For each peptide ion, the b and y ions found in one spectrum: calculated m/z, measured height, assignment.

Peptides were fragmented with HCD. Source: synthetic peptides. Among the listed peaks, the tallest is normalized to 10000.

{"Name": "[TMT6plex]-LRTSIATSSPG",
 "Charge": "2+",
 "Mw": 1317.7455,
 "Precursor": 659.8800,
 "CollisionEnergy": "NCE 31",
 "mz": [173.092, 260.124, 343.254, 400.763, 436.282, 486.806, 530.322, 573.838, 622.364, 800.519, 871.556, 972.604, 1059.636, 1146.668],
 "intensity": [10000, 1801, 200, 100, 300, 900, 2500, 7202, 300, 200, 300, 300, 500, 1801],
 "label": ["y(2)", "y(3)", "b(1)", "b(5)²⁺", "b(6)²⁺", "b(7)²⁺", "b(8)²⁺", "b(9)²⁺", "b(10)²⁺", "b(5)", "b(6)", "b(7)", "b(8)", "b(9)"]}

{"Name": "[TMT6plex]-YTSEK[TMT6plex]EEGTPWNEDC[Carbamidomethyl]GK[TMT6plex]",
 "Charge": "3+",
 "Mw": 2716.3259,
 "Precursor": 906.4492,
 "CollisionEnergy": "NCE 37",
 "mz": [376.276, 393.234, 433.297, 494.281, 534.310, 581.313, 593.328, 598.832, 617.790, 663.353, 691.864, 708.355, 710.356, 742.388, 790.914, 837.397, 883.954, 940.975, 951.440, 1004.496, 1005.496, 1063.010, 1067.614, 1069.017, 1112.533, 1137.520, 1163.057, 1196.656, 1234.572, 1325.699, 1335.620, 1382.720, 1392.641, 1483.768, 1521.684],
 "intensity": [2800, 3401, 4199, 1700, 800, 1000, 10000, 3101, 1200, 4199, 4299, 5098, 2400, 5801, 600, 3701, 1000, 1500, 5898, 700, 500, 1400, 700, 300, 500, 1801, 800, 900, 7402, 1400, 500, 1400, 1300, 1300, 600],
 "label": ["y(1)", "b(1)", "y(2)", "b(2)", "b(5)²⁺", "b(3)", "y(3)", "b(6)²⁺", "y(8)²⁺", "b(7)²⁺", "b(8)²⁺", "y(4)", "b(4)", "b(9)²⁺", "b(10)²⁺", "y(5)", "b(11)²⁺", "b(12)²⁺", "y(6)", "y(13)²⁺", "b(13)²⁺", "b(14)²⁺", "b(5)", "y(14)²⁺", "y(15)²⁺", "y(7)", "y(16)²⁺", "b(6)", "y(8)", "b(7)", "y(9)", "b(8)", "y(10)", "b(9)", "y(11)"]}

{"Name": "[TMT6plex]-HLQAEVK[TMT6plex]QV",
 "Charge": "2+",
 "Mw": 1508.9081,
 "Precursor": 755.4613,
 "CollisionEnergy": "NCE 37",
 "mz": [367.229, 480.313, 603.403, 608.372, 632.893, 679.409, 696.922, 702.471, 808.451, 831.514, 902.551, 907.520, 1030.609, 1143.693],
 "intensity": [10000, 3999, 2300, 3999, 1700, 1500, 1600, 2100, 3501, 2300, 3799, 2100, 3301, 4500],
 "label": ["b(1)", "b(2)", "y(3)", "b(3)", "b(7)²⁺", "b(4)", "b(8)²⁺", "y(4)", "b(5)", "y(5)", "y(6)", "b(6)", "y(7)", "y(8)"]}

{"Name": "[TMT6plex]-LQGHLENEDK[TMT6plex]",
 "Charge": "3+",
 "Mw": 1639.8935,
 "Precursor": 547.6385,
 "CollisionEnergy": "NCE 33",
 "mz": [333.200, 343.254, 376.276, 389.742, 454.264, 471.313, 491.303, 511.285, 528.334, 557.291, 575.806, 620.345, 633.320, 665.393, 734.388, 778.477, 863.431, 907.520, 976.515],
 "intensity": [10000, 500, 2800, 2100, 2500, 900, 2400, 900, 3101, 100, 400, 1300, 200, 2900, 2500, 200, 1500, 100, 400],
 "label": ["b(4)²⁺", "b(1)", "y(1)", "b(5)²⁺", "b(6)²⁺", "b(2)", "y(2)", "b(7)²⁺", "b(3)", "y(7)²⁺", "b(8)²⁺", "y(3)", "b(9)²⁺", "b(4)", "y(4)", "b(5)", "y(5)", "b(6)", "y(6)"]}